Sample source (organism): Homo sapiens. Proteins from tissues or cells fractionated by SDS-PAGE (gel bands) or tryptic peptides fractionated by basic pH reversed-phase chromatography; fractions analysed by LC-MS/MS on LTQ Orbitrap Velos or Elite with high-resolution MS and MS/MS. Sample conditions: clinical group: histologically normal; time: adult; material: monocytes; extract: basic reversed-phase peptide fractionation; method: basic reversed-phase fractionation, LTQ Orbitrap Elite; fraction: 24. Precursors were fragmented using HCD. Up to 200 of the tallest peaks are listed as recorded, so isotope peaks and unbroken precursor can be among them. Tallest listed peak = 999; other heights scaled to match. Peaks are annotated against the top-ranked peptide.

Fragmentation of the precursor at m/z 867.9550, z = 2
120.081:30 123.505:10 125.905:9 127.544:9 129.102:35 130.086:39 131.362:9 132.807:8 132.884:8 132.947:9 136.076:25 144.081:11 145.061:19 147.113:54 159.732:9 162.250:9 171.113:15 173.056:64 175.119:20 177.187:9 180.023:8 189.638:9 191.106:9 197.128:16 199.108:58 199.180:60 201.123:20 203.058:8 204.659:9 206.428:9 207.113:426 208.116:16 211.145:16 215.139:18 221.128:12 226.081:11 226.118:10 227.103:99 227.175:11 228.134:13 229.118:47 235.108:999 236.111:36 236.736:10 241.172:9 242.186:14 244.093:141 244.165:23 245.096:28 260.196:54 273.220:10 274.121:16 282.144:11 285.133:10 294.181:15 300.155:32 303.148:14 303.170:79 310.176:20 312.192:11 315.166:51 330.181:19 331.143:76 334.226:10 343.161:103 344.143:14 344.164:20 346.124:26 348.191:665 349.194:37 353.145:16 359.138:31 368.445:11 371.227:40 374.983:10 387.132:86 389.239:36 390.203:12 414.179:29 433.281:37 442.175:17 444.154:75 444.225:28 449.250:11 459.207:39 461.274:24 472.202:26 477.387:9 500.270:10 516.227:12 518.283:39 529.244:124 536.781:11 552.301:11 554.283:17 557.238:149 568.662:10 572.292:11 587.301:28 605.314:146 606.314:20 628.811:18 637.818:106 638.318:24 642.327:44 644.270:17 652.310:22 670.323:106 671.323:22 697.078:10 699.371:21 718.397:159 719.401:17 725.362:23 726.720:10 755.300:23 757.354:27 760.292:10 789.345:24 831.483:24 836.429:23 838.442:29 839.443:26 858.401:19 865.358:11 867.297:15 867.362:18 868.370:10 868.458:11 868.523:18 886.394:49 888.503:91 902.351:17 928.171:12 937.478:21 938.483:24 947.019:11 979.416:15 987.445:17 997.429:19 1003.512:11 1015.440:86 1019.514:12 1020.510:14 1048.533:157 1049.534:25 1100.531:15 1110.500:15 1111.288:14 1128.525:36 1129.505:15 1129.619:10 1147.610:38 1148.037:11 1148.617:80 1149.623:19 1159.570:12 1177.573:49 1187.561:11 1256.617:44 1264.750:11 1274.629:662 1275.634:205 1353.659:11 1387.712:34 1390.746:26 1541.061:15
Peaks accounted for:
b_2 235.108
b_3 348.191
y_11 1274.629
a_2 207.113
y_11 iso1 1275.634
y_6 718.397
y_9 1048.533
int(PEC(cam)GI) 557.238
y_5 605.314
y_11++ 637.818
int(PEC(cam)GIL) 670.323
int(PE) 227.103
y_8 888.503
int(PEC(cam)) 387.132
int(C(cam)GI) 331.143
int(PEC(cam)G) 444.154
int(LI-CO) 199.180
int(PE-CO) 199.108
y_2 260.196
y_1 147.113
y_10 1177.573
y_11-H2O 1256.617
y_3-H2O 371.227
y_4 518.283
y_1-NH3 130.086
int(LSEE) 459.207
a_4 433.281
b_3 iso1 349.194
b_2 iso1 236.111
y_3 389.239
y_1-H2O 129.102
y_12 1387.712
immonium F 120.081
y_5-H2O 587.301
int(C(cam)GIL) 444.225
int(SEE) 346.124
y_9 iso1 1049.534
y_11++ iso1 638.318
b_4 461.274
y_7 831.483
int(PEC(cam)GIL) iso1 671.323
int(LS) 201.123
y_5 iso1 606.314
b_3-H2O 330.181
y_11-H2O++ 628.811
y_6 iso1 719.401
a_2 iso1 208.116
int(IP) 211.145
int(GI) 171.113
y_2-H2O 242.186
y_10-H2O 1159.570
int(LI) 227.175
y_4-H2O 500.270
Candidate: SFLIPEC(cam)GILSEELK
Confidence: secure
Matched intensity: 68% | Cleavages seen: 13 of 14 | Precursor neutral mass: 1733.895 Da | Order not shown by the fragments: S1-F2